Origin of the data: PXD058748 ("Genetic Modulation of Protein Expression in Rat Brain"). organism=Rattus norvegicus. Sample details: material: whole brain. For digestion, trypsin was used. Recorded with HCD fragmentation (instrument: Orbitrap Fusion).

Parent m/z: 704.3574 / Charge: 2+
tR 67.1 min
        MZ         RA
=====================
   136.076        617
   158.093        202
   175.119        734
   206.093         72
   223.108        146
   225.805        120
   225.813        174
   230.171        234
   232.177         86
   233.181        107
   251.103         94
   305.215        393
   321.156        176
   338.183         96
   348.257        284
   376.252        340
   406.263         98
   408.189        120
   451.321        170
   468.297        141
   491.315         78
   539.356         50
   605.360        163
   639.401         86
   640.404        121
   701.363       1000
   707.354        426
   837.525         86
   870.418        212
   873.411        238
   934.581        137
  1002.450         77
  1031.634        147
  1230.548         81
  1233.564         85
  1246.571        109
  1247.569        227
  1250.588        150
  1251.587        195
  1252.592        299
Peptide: (+304.21)-TEGDYLSYR - 0.99
Modified residues: a TMTpro tag on the N-terminus
Elemental formula: C56[13C]7H95N13[15N]2O21
Monoisotopic mass: 1406.7002 Da
Explained intensity: 55%
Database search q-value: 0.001
Fragment ions: {"701.363": "y5", "175.119": "y1", "136.076": "Y immonium", "707.354": "b4", "305.215": "intact tag", "873.411": "y7", "870.418": "b5", "158.093": "y1-NH3", "321.156": "y2-NH3", "223.108": "internal SY-CO", "408.189": "y3-NH3", "406.263": "b1", "338.183": "y2", "251.103": "internal SY", "1002.450": "y8"}